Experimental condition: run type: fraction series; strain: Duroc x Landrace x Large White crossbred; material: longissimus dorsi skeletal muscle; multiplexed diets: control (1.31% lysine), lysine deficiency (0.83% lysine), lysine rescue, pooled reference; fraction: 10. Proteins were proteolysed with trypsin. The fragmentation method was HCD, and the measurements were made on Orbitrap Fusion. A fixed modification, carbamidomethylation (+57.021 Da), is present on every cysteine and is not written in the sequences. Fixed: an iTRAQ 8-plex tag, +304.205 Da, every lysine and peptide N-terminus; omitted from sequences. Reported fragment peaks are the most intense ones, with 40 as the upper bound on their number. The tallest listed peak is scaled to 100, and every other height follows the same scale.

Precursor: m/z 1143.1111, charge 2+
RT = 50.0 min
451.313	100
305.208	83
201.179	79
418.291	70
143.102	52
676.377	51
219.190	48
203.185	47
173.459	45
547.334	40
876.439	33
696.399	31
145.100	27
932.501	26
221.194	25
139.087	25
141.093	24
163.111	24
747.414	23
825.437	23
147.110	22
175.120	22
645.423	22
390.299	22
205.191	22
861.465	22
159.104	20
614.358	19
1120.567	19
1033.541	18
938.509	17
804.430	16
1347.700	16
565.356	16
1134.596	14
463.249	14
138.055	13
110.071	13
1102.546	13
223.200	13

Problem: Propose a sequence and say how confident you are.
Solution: LEEAGGATSVQIEMNK
Reliability: 99%

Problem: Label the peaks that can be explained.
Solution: 451.313 [y1] | 565.356 [y2] | 696.399 [y3] | 825.437 [y4] | 938.509 [y5] | 418.291 [b1] | 547.334 [b2] | 676.377 [b3] | 747.414 [b4] | 804.430 [b5] | 861.465 [b6] | 932.501 [b7] | 1033.541 [b8] | 1120.567 [b9] | 1347.700 [b11] | 1102.546 [b9-18] | 390.299 [a1] | 1134.596 [p-17^2] | 305.208 [whole tag]

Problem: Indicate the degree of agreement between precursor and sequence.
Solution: The computed m/z is 1143.1170; the error is therefore -5.1 ppm.

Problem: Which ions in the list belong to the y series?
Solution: y1, y2, y3, y4 and y5.

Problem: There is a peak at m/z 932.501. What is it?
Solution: The identity of the m/z 932.501 peak is b7: the first 7 residues (LEEAGGA), charge 1+.